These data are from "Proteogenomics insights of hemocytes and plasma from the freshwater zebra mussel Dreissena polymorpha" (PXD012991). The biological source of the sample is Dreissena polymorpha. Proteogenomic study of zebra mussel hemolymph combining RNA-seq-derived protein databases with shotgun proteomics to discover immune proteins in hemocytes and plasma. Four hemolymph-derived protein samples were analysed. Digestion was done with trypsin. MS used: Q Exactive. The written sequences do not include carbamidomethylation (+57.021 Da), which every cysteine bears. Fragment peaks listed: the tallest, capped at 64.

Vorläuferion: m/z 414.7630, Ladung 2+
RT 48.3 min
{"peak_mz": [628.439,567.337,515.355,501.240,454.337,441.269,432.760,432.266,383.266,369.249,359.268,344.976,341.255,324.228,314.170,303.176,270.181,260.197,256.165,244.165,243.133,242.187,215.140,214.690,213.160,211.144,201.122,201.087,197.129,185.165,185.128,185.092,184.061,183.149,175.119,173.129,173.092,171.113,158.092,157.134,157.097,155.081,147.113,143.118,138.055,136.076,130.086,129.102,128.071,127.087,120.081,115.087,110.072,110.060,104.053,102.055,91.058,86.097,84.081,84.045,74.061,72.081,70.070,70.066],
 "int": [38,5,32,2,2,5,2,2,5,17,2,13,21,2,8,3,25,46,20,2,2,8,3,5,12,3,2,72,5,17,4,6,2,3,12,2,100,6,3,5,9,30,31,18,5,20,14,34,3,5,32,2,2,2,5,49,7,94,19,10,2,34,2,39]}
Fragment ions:
147.113,y1 +K
260.197,y2 +L
359.268,y3 +V
515.355,y5 +VG
628.439,y6 +L
201.087,b2 +AE
314.170,b3 +L
129.102,y1-H2O
130.086,y1-NH3
242.187,y2-H2O
341.255,y3-H2O
173.092,a2
157.097,int VG
185.165,int LV-CO
213.160,int LV
215.140,int EL-CO
243.133,int EL
256.165,int VGV
270.181,int LVG
369.249,int LVGV
72.081,imm(V)
84.045,imm(E-H2O)
84.081,imm(K-NH3)
86.097,imm(L/I)
102.055,imm(E)
ID: AELVGVLK
Confidence: 99%
Mods: none | Chemical formula: C38H69N9O11 | Precursor error: -0.2 ppm | Source protein: F-actin-capping protein subunit alpha (DPMN_121042, A0A9D4GM09) | Position in protein: 185-192 | Organism: Dreissena polymorpha | Observed mass: 827.511 Da